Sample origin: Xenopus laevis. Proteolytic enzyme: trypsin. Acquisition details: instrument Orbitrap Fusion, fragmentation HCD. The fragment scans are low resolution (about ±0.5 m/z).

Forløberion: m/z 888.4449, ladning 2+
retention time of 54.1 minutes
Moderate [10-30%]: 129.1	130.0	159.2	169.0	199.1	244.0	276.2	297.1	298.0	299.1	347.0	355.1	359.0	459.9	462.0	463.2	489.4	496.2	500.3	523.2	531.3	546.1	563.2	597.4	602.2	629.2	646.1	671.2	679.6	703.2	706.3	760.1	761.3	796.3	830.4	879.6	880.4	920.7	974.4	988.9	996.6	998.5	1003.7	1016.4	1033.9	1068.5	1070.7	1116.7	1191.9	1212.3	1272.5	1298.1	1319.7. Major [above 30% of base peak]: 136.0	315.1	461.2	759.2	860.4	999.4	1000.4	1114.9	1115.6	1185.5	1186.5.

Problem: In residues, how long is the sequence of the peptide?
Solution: Its length is 17 residues.

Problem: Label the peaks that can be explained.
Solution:
129.1 → y1-18
136.0 → Y immonium
169.0 → b2-17
276.2 → y2
297.1 → b3-18
298.0 → b3-17
315.1 → b3
347.0 → y3
461.2 → b4-17
462.0 → b4-17 isotope
500.3 → y10^2+
531.3 → y5
563.2 → a5
602.2 → y6
703.2 → y7
759.2 → b7-18
879.6 → prec-18^2+
999.4 → y10
1000.4 → y10 isotope
1185.5 → y12

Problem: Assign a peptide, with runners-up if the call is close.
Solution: QGEYIADPAQTAAIAEK - 99%